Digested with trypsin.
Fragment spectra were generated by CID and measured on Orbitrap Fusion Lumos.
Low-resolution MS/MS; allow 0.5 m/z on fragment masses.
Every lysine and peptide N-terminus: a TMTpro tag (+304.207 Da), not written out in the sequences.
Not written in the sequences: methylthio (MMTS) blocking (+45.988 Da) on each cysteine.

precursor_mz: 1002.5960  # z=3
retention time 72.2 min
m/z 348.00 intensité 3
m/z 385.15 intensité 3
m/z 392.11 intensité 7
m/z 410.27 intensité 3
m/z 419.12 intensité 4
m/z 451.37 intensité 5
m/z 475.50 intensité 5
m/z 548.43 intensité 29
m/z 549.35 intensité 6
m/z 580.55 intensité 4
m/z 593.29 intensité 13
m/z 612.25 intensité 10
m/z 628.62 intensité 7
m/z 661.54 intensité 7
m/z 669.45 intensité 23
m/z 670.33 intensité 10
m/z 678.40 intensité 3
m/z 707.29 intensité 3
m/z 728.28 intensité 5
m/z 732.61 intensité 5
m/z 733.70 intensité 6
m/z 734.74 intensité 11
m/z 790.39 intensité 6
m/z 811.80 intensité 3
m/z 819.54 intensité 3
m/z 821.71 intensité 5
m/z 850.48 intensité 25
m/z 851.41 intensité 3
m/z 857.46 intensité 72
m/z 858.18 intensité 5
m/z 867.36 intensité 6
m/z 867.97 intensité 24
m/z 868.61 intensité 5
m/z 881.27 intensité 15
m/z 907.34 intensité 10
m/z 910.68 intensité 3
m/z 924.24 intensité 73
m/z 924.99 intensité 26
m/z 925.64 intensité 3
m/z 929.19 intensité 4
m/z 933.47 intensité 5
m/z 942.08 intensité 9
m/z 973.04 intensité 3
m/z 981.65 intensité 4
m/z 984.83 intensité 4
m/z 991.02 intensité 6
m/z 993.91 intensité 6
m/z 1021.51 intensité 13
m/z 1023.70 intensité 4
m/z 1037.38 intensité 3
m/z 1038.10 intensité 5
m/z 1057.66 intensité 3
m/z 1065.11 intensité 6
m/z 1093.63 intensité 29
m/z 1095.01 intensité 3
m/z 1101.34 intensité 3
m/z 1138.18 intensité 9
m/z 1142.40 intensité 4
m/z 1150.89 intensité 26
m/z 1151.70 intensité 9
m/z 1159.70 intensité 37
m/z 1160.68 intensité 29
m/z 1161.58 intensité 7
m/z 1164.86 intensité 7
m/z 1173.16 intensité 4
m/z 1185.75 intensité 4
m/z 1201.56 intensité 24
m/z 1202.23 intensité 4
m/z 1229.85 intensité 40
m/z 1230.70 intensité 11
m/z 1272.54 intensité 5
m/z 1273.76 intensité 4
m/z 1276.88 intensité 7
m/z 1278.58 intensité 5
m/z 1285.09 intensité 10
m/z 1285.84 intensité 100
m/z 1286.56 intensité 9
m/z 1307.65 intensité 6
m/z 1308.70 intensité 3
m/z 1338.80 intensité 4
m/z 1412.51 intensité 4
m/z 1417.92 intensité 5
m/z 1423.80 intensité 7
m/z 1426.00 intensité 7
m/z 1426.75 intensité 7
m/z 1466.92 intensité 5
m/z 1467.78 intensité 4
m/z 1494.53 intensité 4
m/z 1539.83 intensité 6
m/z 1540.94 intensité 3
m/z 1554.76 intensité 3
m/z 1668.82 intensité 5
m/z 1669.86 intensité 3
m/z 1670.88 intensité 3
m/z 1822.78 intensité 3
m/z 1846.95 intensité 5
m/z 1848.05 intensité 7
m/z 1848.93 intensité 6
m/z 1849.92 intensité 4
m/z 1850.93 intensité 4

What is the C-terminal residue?
K, that is, lysine.

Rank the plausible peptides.
1. SVSLVKDEPGLLPEGGSALPK: 0.99

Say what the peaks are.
[(924.24, "b12++"), (1229.85, "b19++"), (1159.70, "y9"), (1160.68, "y9 iso1"), (548.43, "y2"), (867.97, "b11++"), (669.45, "b7++"), (612.25, "b6++"), (661.54, "y3"), (392.11, "b1"), (549.35, "y2 iso1"), (1539.83, "y13"), (790.39, "b5"), (1668.82, "y14"), (933.47, "y7"), (732.61, "y4"), (1466.92, "b8"), (451.37, "y1"), (1467.78, "b8 iso1"), (1173.16, "b18++"), (819.54, "y5"), (1669.86, "y14 iso1"), (1540.94, "y13 iso1")]

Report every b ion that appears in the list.
b1, b5, b6, b7, b8, b11, b12, b18 and b19.

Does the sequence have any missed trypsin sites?
Yes, 1: after K6.